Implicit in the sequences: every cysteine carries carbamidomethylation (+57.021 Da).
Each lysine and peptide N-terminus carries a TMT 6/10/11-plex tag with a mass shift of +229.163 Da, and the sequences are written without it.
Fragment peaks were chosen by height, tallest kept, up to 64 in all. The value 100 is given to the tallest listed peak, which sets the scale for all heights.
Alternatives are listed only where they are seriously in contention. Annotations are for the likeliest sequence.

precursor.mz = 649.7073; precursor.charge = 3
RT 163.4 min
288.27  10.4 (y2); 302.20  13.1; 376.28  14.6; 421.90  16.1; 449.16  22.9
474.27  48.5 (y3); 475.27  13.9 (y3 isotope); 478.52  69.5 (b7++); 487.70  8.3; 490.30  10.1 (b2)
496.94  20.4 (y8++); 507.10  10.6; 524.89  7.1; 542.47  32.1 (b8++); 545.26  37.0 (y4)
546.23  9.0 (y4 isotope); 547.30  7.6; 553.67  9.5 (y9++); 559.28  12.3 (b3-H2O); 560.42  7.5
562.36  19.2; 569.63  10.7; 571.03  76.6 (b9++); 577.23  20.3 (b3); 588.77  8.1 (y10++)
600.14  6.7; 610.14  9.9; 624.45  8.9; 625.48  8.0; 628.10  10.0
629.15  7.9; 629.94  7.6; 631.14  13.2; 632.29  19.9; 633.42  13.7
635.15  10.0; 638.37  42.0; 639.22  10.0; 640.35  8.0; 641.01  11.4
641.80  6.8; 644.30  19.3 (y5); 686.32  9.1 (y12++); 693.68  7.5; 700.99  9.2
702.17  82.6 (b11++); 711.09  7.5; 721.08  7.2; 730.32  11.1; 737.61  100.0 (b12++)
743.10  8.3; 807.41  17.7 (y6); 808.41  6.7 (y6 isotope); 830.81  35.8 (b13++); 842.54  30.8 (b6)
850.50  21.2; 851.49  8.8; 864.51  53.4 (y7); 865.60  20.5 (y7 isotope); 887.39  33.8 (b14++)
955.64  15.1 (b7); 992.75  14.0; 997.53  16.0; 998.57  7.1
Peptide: FLSPPALQGYVAWLR 99%
Mods: only the fixed ones | Precursor mass error: +1.0 ppm | Intensity explained: 64% | Bonds covered: 12 of 14 | Species: Homo sapiens | Neutral mass: 1946.100 Da | Order not shown by the fragments: F1-L2

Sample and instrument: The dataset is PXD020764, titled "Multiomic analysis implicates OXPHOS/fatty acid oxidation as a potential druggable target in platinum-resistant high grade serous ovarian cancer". This one is from Homo sapiens. Experimental condition: material: cells; health: high grade serous ovarian cancer; extract: acetyl-lysine peptide enrichment (acetylome); multiplexed conditions: cell line pairs (platinum-sensitive and resistant), carboplatin 8 h, 24 h or vehicle, plus bridge channel. The protein sample was treated with trypsin for digestion. For these measurements the instrument was Orbitrap Fusion and fragmentation was done by CID. Fragment tolerance: 0.5 m/z.